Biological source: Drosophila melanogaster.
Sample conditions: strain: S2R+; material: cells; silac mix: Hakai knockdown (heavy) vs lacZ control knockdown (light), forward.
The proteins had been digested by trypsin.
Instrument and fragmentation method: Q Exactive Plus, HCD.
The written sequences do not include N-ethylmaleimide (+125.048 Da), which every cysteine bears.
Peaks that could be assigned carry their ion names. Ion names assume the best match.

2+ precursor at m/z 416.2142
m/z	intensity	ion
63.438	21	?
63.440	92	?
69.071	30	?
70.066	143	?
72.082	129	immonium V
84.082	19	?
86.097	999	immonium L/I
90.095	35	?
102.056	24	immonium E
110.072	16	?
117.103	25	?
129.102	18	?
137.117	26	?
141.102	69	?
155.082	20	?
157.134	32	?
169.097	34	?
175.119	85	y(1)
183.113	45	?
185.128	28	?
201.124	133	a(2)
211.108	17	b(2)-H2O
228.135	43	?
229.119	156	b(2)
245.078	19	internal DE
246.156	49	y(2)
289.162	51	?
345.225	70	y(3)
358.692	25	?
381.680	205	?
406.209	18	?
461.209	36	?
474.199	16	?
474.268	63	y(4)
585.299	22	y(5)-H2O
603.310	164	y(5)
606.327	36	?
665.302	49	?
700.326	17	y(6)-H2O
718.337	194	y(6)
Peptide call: IDEEVAR
Conf.: 99%
Also possible: none close
Calculated monoisotopic mass: 830.4134 Da
Bonds covered: 6 of 6
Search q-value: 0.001
Order not fixed by the main ion series: none